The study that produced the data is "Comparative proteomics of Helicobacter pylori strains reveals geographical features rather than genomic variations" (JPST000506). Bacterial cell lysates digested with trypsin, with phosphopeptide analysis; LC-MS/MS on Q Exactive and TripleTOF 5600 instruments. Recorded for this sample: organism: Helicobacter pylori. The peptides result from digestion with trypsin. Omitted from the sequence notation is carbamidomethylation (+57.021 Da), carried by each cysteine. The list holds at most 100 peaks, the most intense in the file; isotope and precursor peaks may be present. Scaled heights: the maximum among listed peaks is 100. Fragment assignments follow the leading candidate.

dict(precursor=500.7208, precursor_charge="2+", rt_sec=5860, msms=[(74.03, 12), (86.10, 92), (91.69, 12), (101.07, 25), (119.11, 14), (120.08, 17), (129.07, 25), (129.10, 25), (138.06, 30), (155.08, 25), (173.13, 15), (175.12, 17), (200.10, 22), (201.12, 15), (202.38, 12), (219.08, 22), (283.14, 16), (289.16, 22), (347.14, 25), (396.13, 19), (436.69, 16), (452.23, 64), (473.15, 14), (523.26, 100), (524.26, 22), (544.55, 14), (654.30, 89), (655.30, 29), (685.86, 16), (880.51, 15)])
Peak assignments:
y1	175.12
y2	289.16
y3	452.23
y4	523.26
y5	654.30
y7++	436.69
b2	129.07
b3	200.10
b4	347.14
a2	101.07
int. AM(ox)	219.08
y4 isotope	524.26
Best match: GAAM(ox)MAYNR, probability 0.99
PTMs: oxidation on M4
Monoisotopic mass: 999.4266 Da
Error: +0.4 ppm
Explained intensity: 53%
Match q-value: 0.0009
Precursor neutral mass: 999.427 Da
Order not shown by the fragments: G1-A2